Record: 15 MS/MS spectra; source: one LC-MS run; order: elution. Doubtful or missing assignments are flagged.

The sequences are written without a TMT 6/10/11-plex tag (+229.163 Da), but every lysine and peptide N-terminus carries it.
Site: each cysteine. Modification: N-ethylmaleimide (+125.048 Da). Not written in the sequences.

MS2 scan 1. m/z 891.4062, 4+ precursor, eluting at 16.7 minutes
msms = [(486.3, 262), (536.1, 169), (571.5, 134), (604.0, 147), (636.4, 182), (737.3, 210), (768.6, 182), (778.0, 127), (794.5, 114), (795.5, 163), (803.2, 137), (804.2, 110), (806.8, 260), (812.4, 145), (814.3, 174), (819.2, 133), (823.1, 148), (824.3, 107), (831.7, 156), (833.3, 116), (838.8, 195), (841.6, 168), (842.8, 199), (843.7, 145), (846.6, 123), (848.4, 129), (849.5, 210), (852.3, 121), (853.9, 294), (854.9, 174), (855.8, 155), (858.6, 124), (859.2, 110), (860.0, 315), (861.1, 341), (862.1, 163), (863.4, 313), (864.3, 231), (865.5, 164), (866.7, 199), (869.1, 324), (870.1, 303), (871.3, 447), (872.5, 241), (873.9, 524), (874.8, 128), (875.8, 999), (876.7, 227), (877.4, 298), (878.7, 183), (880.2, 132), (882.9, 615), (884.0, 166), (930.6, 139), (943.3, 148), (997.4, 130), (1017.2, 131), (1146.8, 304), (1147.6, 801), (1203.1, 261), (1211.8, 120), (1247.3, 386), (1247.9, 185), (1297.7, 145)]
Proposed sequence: no peptide assigned

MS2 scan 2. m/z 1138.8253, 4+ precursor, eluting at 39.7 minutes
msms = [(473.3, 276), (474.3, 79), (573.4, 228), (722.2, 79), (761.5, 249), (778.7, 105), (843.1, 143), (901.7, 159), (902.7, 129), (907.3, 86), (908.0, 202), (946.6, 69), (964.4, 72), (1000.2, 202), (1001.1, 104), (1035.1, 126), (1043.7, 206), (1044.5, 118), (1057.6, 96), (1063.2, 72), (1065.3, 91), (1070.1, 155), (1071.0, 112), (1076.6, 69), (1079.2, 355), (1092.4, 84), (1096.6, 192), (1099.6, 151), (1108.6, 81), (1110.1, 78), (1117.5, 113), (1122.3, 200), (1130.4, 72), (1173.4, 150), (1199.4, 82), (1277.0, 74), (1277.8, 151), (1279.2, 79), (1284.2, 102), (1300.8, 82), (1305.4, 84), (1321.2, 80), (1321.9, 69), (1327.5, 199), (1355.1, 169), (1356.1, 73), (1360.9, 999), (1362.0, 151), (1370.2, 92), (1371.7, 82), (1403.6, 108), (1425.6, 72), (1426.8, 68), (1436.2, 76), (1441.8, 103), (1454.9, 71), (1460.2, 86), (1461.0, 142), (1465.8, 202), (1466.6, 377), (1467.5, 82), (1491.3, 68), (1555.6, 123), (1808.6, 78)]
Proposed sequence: DLDENEVERPEEENASANPPSGIEEEAAENGVAKPK isolated at M+1
ID confidence: about even, 50%
Alternative assignments: DLDENEVERPEEENASAN[+0.9840]PPSGIEEEAAENGVAKPK, less likely, 20%; DLDENEVERPEEENASANPPSGIEEEAAEN[+0.9840]GVAKPK, less likely, 5%; something unlisted, less likely, 25%
Labelled peaks (best match):
y_2: 473.3
y_2+i: 474.3
b_3: 573.4
y_10²⁺: 722.2
b_11²⁺: 778.7
b_12²⁺: 843.1
y_4: 901.7
b_14²⁺: 964.4
b_15²⁺: 1000.2
b_16²⁺: 1043.7
y_6: 1057.6
b_17²⁺: 1079.2
b_8: 1173.4
y_32³⁺: 1284.2
y_8: 1300.8
b_22²⁺: 1305.4
y_23²⁺: 1370.2
y_9: 1371.7
b_11: 1555.6

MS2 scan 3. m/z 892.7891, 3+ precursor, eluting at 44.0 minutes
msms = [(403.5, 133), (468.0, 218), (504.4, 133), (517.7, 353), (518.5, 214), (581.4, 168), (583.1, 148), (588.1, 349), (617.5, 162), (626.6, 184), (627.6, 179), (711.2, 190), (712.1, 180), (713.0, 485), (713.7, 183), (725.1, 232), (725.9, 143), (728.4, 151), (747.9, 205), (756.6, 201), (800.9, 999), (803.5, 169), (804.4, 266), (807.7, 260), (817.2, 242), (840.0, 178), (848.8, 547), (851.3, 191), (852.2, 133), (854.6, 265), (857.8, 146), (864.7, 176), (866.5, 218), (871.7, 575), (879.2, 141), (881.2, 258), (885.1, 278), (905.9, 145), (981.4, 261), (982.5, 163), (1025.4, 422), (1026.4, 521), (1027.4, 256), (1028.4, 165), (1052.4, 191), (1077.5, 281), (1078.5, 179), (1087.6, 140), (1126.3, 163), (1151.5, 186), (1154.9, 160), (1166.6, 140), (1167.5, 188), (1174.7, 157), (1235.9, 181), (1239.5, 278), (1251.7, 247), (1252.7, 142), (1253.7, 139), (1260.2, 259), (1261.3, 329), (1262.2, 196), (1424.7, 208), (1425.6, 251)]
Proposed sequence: VPHLEEVMSPVTTPTDEDVGHR isolated at M+2
ID confidence: about even, 50%
Alternative assignments: something unlisted, about even, 50%
Labelled peaks:
b_5²⁺: 403.5
b_6²⁺ or y_4: 468.0
b_7²⁺: 517.7
y_5 or b_8²⁺: 583.1
b_9²⁺: 626.6
y_9: 1025.4
y_10: 1126.3
b_9: 1251.7
b_9+i: 1252.7

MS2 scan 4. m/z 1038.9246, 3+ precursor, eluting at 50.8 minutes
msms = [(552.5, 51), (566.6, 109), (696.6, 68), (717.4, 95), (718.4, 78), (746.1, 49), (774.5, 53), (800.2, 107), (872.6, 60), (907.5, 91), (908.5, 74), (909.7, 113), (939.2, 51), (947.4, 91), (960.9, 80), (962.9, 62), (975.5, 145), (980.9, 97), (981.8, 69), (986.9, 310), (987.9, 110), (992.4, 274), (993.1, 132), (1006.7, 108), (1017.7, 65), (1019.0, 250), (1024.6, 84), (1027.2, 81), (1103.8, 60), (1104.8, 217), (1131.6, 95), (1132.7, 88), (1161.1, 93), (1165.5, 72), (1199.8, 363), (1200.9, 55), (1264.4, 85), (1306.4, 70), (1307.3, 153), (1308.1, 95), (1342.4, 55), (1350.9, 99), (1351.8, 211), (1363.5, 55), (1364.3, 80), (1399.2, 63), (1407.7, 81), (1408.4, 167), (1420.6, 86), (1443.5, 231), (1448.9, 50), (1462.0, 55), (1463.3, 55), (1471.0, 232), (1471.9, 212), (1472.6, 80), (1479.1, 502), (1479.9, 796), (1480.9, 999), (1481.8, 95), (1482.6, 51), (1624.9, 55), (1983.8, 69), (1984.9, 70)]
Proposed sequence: ALSSEGKPYVTKEELYQNLTR isolated at M+1
ID confidence: less likely, 20%
Alternative assignments: ALSSEGKPYVTKEELYQN[+0.9840]LTR, less likely, 20%; ALSSEGKPYVTKEELYQ[+0.9840]NLTR, less likely, 10%; something unlisted, about even, 50%
Labelled peaks (best match):
b_7²⁺: 566.6
b_9²⁺: 696.6
b_5: 717.4
b_10²⁺: 746.1
b_6: 774.5
y_16³⁺: 800.2
y_7: 907.5
b_12²⁺: 975.5
b_20³⁺: 980.9
y_14²⁺: 992.4
a_7: 1103.8
b_7: 1131.6
b_15²⁺: 1161.1
y_9: 1165.5
b_17²⁺: 1306.4
y_18²⁺: 1307.3
y_19²⁺: 1350.9
b_18²⁺: 1363.5
y_20²⁺: 1407.7

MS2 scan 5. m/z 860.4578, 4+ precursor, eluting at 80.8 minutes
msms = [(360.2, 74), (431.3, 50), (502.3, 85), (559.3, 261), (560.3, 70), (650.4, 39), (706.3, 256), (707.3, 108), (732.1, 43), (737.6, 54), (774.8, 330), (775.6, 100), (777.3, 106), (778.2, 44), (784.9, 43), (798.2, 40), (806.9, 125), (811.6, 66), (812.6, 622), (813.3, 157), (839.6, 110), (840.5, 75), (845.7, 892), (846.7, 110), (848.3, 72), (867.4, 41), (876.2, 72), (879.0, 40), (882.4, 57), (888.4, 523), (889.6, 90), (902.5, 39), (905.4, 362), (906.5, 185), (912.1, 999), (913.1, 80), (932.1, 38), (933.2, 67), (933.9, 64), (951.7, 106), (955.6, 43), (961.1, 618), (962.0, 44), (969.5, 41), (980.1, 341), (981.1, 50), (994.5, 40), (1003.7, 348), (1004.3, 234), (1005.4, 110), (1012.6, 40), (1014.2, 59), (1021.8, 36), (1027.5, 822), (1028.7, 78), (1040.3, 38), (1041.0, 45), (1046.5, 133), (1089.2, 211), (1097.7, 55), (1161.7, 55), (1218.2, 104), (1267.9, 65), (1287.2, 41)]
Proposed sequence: NHGVVMPDANKENTLN[+0.9840]QLVGAAFGAAGQR
ID confidence: less likely, 35%
Alternative assignments: NHGVVMPDANKEN[+0.9840]TLNQLVGAAFGAAGQR, less likely, 20%; N[+0.9840]HGVVMPDANKENTLNQLVGAAFGAAGQR, less likely, 15%; NHGVVMPDAN[+0.9840]KENTLNQLVGAAFGAAGQR, less likely, 15%
The fragments leave the site open.
Protein: Methylmalonate-semialdehyde/malonate-semialdehyde dehydrogenase [acylating], mitochondrial (Aldh6a1, Q9EQ20)
Location: 288-316
Labelled peaks (best match):
y_3: 360.2
y_4: 431.3
y_5: 502.3
y_6: 559.3
y_6+i: 560.3
y_7: 706.3
y_7+i: 707.3
b_17³⁺: 774.8
y_8: 777.3
y_8+i: 778.2
b_18³⁺: 812.6
y_9: 848.3
b_6: 867.4
b_21³⁺ or y_10-NH3: 888.4
y_10: 905.4
y_10+i: 906.5
b_22³⁺: 912.1
b_23³⁺: 961.1
b_24³⁺: 980.1
b_25³⁺: 1003.7
y_11: 1004.3
y_11+i: 1005.4
b_26³⁺: 1027.5
b_27³⁺: 1046.5
b_16²⁺: 1097.7
b_17²⁺: 1161.7
b_18²⁺: 1218.2

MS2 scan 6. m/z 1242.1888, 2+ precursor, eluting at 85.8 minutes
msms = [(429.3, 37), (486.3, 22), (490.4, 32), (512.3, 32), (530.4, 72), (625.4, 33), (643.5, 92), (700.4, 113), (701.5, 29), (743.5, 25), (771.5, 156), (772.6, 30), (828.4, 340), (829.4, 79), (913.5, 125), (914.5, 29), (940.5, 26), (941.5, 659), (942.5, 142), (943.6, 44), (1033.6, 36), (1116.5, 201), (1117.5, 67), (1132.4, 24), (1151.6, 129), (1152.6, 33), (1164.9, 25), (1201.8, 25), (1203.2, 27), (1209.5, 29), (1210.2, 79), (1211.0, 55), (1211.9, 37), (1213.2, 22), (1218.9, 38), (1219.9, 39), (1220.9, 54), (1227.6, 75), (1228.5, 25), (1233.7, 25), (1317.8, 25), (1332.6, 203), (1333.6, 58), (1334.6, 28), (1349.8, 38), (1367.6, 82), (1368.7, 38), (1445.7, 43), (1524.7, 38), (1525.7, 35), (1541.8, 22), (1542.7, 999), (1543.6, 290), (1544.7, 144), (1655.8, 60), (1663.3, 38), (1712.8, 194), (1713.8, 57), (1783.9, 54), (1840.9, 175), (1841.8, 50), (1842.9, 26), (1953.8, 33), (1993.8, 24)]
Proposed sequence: QATLGAGLPIST[+27.9949]PCTTVNK
ID confidence: highly likely, 85%
Alternative assignments: something unlisted, less likely, 15%
Protein: Acetyl-CoA acetyltransferase, mitochondrial (Acat1, Q8QZT1)
Location: 103-121
Stretches of unproven order: Q1-A2, S11-T12, P13-V17, N18-K19
Labelled peaks:
b_2: 429.3
y_2: 490.4
b_3-H2O: 512.3
b_3: 530.4
b_4-H2O: 625.4
b_4: 643.5
b_5: 700.4
b_5+i: 701.5
a_6: 743.5
b_6: 771.5
b_6+i: 772.6
b_7: 828.4
b_7+i: 829.4
a_8: 913.5
b_8: 941.5
b_8+i: 942.5
y_7: 1116.5
y_7+i: 1117.5
b_10: 1151.6
b_10+i: 1152.6
y_8-H2O: 1227.6
y_9: 1332.6
y_9+i: 1333.6
b_12-H2O: 1349.8
b_12: 1367.6
b_12+i: 1368.7
y_10: 1445.7
y_11-H2O: 1524.7
y_11: 1542.7
y_11+i: 1543.6
y_12: 1655.8
y_13: 1712.8
y_13+i: 1713.8
y_14: 1783.9
y_15: 1840.9
y_15+i: 1841.8

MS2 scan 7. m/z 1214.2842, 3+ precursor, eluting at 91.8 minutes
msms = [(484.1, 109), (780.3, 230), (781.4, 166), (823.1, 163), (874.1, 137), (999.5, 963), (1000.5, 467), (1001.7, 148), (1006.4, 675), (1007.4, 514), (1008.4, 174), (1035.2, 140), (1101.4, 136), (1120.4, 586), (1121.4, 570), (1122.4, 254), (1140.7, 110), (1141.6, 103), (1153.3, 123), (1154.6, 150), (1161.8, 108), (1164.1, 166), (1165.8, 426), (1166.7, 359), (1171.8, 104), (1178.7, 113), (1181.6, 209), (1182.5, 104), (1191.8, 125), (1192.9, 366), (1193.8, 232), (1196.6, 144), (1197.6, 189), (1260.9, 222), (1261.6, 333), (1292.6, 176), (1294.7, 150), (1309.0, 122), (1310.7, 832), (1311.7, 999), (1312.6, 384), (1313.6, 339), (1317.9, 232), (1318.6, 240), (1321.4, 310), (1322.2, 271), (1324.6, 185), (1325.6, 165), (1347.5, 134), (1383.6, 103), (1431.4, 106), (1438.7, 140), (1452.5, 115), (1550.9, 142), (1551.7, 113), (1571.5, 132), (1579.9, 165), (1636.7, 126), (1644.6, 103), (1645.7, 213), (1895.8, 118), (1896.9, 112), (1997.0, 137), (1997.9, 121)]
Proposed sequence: ALSGISQ[+0.9840]LPTLPAADTETPAEGAVNPEPAEPTEH
ID confidence: about even, 60%
Alternative assignments: ALSGISQLPTLPAADTETPAEGAVNPEPAEPTEH isolated at M+1, less likely, 10%; something unlisted, less likely, 30%
Labelled peaks (best match):
y_7: 780.3
y_16²⁺: 823.1
b_18²⁺: 999.5
y_9: 1006.4
y_9+i: 1007.4
y_10: 1120.4
y_23²⁺: 1165.8
b_10-NH3: 1181.6
b_10-NH3+i: 1182.5
b_24²⁺: 1261.6
b_11-NH3: 1294.7
b_11: 1311.7
b_11+i: 1312.6
b_25²⁺: 1318.6
y_26²⁺: 1321.4
y_13: 1347.5
b_27²⁺: 1431.4
b_14: 1550.9
b_30²⁺: 1579.9
y_16: 1644.6
b_18: 1997.0
b_18+i: 1997.9

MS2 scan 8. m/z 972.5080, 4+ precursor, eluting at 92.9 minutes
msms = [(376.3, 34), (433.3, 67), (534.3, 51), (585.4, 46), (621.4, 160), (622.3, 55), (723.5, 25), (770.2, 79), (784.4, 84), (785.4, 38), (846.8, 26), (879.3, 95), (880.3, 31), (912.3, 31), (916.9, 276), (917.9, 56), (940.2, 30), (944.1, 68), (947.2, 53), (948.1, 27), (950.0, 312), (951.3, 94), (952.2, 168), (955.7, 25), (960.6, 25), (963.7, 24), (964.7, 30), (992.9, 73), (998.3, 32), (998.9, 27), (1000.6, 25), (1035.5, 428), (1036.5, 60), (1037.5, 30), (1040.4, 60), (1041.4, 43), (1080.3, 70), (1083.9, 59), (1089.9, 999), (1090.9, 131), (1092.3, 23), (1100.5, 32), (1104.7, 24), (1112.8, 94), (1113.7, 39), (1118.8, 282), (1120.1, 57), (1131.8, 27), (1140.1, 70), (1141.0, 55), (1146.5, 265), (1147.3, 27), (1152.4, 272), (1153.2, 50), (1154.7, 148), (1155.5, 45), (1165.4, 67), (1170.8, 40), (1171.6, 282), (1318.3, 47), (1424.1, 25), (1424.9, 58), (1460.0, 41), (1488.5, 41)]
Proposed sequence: FGS[+27.9949]FHSPALEDADFDGKPMVLVAGQYSTGK
ID confidence: about even, 40%
Alternative assignments: FGSFHS[+27.9949]PALEDADFDGKPMVLVAGQYSTGK, about even, 40%; something unlisted, less likely, 20%
The fragments leave the site open.
Labelled peaks (best match):
y_1: 376.3
y_2: 433.3
y_3: 534.3
y_4: 621.4
y_4+i: 622.3
b_11²⁺: 723.5
y_5: 784.4
y_5+i: 785.4
b_20³⁺: 879.3
y_6: 912.3
b_21³⁺: 916.9
b_22³⁺: 950.0
b_25³⁺: 1035.5
y_8: 1040.4
y_8+i: 1041.4
b_26³⁺: 1089.9
b_27³⁺: 1118.8
b_28³⁺: 1152.4
b_17²⁺: 1154.7
b_20²⁺: 1318.3

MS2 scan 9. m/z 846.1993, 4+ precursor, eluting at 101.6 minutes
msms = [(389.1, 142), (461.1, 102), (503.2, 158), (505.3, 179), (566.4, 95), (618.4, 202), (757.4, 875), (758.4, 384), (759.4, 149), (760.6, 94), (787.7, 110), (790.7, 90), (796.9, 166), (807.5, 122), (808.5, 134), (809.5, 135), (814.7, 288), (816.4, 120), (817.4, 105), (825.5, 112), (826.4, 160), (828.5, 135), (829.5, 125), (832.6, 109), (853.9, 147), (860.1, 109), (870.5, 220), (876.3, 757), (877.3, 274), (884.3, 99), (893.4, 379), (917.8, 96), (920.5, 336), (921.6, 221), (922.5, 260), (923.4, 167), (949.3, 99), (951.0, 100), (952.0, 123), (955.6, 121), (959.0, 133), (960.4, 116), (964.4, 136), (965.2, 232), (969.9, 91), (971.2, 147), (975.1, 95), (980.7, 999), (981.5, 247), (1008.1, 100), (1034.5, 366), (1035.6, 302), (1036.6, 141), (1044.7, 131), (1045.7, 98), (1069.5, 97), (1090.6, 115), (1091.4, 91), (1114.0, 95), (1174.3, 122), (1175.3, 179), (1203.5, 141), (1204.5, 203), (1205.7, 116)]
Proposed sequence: AVPNPVINPYQPAPPSGYFMAAIPQTQNR[+14.0157]
ID confidence: less likely, 35%
Alternative assignments: something unlisted, more likely than not, 65%
Labelled peaks:
y_6: 757.4
y_6+i: 758.4
b_6: 807.5
y_7: 870.5
b_15²⁺: 893.4
b_7: 920.5
b_7+i: 921.6
b_17²⁺: 965.2
y_18²⁺: 980.7
b_8: 1034.5
b_8+i: 1035.6
y_19²⁺: 1044.7

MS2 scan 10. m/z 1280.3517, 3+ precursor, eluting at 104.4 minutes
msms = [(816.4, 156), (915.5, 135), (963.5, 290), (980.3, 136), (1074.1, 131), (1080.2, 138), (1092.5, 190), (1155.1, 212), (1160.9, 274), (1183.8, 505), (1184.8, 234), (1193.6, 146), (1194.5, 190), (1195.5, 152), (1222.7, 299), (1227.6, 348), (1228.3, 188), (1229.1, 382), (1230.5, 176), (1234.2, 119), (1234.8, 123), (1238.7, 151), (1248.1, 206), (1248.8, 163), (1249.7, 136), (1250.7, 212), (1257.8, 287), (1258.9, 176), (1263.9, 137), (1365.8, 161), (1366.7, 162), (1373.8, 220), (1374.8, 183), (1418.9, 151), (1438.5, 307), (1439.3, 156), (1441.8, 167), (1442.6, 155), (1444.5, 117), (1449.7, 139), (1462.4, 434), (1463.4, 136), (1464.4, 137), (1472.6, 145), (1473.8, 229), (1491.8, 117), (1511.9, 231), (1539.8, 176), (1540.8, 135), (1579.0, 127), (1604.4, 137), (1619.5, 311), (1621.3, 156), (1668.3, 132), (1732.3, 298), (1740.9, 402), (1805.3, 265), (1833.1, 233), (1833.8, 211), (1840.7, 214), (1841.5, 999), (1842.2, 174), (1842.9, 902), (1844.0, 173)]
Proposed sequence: ELESQVSCLEKETSELKEAMEQQK isolated at M+1
ID confidence: almost certain, 98%
Protein: Ribosome-binding protein 1 (Rrbp1, Q99PL5)
Location: 1191-1214
Stretches of unproven order: L2-E3, S4-Q5, K11-E12, T13-L16, M20-Q22, Q23-K24
Labelled peaks:
b_5: 816.4
b_6: 915.5
y_6: 963.5
b_12²⁺: 980.3
y_21³⁺: 1080.2
y_7: 1092.5
y_23³⁺: 1160.9
y_14²⁺: 1183.8
b_8: 1230.5
y_15²⁺: 1248.1
b_17²⁺: 1373.8
y_17²⁺: 1418.9
b_18²⁺: 1438.5
y_8: 1449.7
y_18²⁺: 1462.4
b_10: 1472.6
b_19²⁺: 1473.8
y_19²⁺: 1511.9
y_21²⁺: 1619.5
b_22²⁺: 1668.3

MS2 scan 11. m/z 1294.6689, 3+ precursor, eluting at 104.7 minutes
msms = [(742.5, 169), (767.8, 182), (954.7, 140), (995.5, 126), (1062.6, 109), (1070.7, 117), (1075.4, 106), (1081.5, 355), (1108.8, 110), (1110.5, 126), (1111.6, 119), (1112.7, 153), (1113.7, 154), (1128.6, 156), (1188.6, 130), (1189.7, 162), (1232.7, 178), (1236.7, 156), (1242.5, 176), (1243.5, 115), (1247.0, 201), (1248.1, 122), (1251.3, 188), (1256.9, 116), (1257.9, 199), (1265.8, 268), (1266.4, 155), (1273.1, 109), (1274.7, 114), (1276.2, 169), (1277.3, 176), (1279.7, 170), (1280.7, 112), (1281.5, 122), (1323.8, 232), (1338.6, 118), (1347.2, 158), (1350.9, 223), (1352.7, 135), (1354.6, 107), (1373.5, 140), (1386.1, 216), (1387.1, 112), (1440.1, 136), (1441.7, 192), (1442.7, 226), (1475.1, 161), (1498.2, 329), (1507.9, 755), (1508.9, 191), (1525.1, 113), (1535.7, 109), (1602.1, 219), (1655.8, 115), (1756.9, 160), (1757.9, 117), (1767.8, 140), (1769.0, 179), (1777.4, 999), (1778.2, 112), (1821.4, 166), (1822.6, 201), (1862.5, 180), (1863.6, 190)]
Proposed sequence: VPMNGFAELYGSNGPQSFTVEQWGTPDKLPR isolated at M+1
ID confidence: more likely than not, 70%
Alternative assignments: VPMN[+0.9840]GFAELYGSNGPQSFTVEQWGTPDKLPR, less likely, 10%; VPMNGFAELYGSNGPQSFTVEQ[+0.9840]WGTPDKLPR, less likely, 5%; something unlisted, less likely, 15%
The extra dalton could be deamidation or an isotope peak.
Protein: E3 ubiquitin-protein ligase NEDD4 (Nedd4, P46935)
Location: 820-850
Labelled peaks (best match):
y_4: 742.5
y_6: 954.7
y_15²⁺: 995.5
b_8: 1075.4
y_8: 1112.7
b_9: 1188.6
y_21²⁺: 1265.8
y_22²⁺: 1347.2

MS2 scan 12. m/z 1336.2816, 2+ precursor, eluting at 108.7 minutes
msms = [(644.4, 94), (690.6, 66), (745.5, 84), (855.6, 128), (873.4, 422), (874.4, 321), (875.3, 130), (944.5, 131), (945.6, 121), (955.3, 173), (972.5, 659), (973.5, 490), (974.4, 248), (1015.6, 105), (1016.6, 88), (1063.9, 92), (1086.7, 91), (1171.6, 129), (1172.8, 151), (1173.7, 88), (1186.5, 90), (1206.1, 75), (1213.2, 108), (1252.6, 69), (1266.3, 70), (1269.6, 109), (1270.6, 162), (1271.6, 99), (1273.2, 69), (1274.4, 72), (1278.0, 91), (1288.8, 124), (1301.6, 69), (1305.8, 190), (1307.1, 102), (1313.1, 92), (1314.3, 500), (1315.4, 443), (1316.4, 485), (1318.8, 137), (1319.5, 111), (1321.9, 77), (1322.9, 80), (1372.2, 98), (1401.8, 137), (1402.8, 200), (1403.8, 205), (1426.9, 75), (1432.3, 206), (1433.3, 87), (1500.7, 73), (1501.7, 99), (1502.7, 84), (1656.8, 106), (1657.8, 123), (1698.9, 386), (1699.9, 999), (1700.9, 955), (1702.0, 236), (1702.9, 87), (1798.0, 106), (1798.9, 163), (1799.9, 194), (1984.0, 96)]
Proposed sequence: AASQGTQ[+0.9840]VPTVTEGVAAALLLSK
ID confidence: more likely than not, 80%
Alternative assignments: AASQGTQVPTVTEGVAAALLLSK isolated at M+1, less likely, 5%; something unlisted, less likely, 15%
The extra dalton could be deamidation or an isotope peak.
Protein: Stalled ribosome sensor GCN1 (Gcn1, E9PVA8)
Location: 476-498
Labelled peaks (best match):
b_5: 644.4
y_6-H2O: 855.6
y_6: 873.4
y_7: 944.5
y_8: 1015.6
b_10 or y_10: 1171.6
b_11-H2O: 1252.6
b_11: 1270.6
b_11+i: 1271.6
y_12: 1401.8
b_13: 1500.7
b_15: 1656.8
b_15+i: 1657.8
y_15: 1698.9
y_16: 1798.0
b_17: 1798.9
b_17+i: 1799.9

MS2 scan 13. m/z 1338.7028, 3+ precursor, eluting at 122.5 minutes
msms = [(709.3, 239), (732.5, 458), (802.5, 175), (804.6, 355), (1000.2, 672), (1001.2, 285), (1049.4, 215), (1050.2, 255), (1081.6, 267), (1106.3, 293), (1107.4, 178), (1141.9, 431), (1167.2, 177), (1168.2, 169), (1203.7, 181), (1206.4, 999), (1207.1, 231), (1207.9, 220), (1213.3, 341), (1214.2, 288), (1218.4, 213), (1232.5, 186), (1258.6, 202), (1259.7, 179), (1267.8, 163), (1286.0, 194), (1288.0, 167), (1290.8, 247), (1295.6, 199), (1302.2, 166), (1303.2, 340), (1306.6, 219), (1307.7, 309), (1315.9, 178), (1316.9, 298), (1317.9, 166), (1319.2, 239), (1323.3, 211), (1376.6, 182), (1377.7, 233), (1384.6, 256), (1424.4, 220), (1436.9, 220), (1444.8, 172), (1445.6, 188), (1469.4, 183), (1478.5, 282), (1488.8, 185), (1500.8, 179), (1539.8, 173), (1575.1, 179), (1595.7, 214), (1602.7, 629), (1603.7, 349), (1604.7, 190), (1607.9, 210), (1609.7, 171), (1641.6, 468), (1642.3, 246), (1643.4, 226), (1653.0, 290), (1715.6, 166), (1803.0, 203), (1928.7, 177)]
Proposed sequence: HLNDDVVKIDFEDVIAEPEGTHSFDGIWK isolated at M+1
ID confidence: about even, 40%
Alternative assignments: HLN[+0.9840]DDVVKIDFEDVIAEPEGTHSFDGIWK, less likely, 10%; something unlisted, about even, 50%
The extra dalton could be deamidation or an isotope peak.
Labelled peaks (best match):
b_4: 709.3
y_4: 732.5
b_10²⁺ or b_17³⁺: 804.6
b_13²⁺: 1000.2
b_14²⁺: 1049.4
y_7: 1081.6
b_15²⁺: 1106.3
b_16²⁺: 1141.9
y_19²⁺: 1203.7
b_17²⁺: 1206.4
b_28³⁺: 1213.3
b_19²⁺: 1319.2
y_10: 1376.6
y_24²⁺: 1595.7
y_12: 1602.7
y_12+i: 1603.7
b_10: 1607.9
b_25²⁺: 1641.6
y_25²⁺: 1653.0
y_14: 1803.0

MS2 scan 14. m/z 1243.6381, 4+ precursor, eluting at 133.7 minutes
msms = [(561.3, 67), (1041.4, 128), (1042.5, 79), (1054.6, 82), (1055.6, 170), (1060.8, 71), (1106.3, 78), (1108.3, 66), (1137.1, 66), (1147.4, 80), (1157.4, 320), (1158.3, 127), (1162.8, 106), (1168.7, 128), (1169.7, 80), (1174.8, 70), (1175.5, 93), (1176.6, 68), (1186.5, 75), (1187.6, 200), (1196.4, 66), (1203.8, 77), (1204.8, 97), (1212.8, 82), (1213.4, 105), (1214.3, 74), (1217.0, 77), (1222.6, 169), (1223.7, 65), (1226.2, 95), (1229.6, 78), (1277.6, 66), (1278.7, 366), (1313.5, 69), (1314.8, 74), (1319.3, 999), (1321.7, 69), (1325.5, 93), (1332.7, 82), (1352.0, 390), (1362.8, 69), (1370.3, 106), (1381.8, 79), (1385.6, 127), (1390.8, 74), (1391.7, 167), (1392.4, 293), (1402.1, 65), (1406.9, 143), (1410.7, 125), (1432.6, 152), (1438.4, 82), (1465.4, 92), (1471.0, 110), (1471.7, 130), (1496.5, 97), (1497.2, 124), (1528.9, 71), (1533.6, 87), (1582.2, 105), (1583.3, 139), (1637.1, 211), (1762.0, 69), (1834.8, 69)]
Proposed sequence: EELPSTGFGVTQETEFCIPDKVSSDQLSSENLTSAVGQK isolated at M+1
ID confidence: about even, 50%
Alternative assignments: something unlisted, about even, 50%
Labelled peaks:
y_3: 561.3
b_9: 1147.4
y_11: 1362.8
b_22²⁺: 1496.5
b_24²⁺: 1583.3
b_15: 1834.8

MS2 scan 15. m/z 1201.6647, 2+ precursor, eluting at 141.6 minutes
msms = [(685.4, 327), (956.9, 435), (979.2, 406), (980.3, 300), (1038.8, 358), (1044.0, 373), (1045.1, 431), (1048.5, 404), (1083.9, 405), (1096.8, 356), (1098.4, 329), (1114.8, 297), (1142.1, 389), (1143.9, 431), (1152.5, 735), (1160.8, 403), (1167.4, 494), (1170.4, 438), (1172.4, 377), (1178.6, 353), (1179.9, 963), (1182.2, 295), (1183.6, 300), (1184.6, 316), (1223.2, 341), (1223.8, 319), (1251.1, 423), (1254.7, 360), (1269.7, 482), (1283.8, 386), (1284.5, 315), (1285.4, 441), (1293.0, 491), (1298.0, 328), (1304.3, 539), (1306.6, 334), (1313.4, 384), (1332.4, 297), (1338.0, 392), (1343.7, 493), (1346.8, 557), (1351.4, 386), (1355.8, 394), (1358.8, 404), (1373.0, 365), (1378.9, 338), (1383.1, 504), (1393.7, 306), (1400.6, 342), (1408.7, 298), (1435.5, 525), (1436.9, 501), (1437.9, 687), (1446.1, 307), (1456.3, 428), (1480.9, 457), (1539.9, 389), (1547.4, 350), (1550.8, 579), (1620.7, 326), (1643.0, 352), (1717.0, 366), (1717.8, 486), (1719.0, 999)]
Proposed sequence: CLNPALGNLTALTYLNLSR isolated at M+1
ID confidence: about even, 40%
Alternative assignments: CLNPALGNLTALTYLN[+0.9840]LSR, less likely, 10%; something unlisted, about even, 50%
The extra dalton could be deamidation or an isotope peak.
Labelled peaks (best match):
y_8: 979.2
y_8+i: 980.3
b_10: 1351.4
y_13: 1435.5

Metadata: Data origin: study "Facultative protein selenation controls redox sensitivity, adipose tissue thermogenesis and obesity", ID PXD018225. Material from Mus musculus was analysed. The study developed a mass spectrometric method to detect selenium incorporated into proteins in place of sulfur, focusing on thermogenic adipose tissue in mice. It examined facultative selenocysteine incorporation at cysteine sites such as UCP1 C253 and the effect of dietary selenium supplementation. Digestion: trypsin. Spectra from LTQ Orbitrap Velos, fragmentation method CID. Fragment tolerance: 0.5 m/z.